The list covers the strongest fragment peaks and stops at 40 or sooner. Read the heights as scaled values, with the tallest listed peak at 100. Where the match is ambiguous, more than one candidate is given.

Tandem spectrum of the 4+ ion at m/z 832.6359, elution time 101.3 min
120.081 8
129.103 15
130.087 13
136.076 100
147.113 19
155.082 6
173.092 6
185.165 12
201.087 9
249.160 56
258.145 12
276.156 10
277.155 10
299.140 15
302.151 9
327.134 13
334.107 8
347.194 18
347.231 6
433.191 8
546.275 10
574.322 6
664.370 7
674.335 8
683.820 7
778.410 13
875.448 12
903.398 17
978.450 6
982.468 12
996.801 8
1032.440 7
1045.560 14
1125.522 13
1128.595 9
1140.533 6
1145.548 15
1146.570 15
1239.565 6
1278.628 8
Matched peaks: 147.113 (y1), 276.156 (y2), 347.194 (y3), 574.322 (y5), 875.448 (y8), 1045.560 (y10), 277.155 (b2), 1032.440 (b9), 129.103 (y1-H2O), 130.087 (y1-NH3), 258.145 (y2-H2O), 1128.595 (y11-CH4SO), 249.160 (a2), 155.082 (int. TA-H2O), 173.092 (int. TA), 201.087 (int. AE), 334.107 (int. DAM[+15.9949]), 120.081 (imm F), 136.076 (imm Y)
Possible identities: {"IYDAM[+15.9949]LHDGLIDSFNNYHM[+15.9949]GITAENIAEK": "very likely"}
Modifications: oxidation on M5 and oxidation on M19
Formula: C145H219N37O49S2
Calculated monoisotopic mass: 3326.5224 Da
Bonds covered: 8 of 28

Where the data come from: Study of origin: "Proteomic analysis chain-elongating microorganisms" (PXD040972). Recorded for this sample: organism: Clostridium kluyveri-dominated enrichment culture; material: cell pellet; medium: mineral medium. Proteins were cut into peptides with trypsin. Peptides were fragmented with HCD and the spectra were recorded on Q Exactive.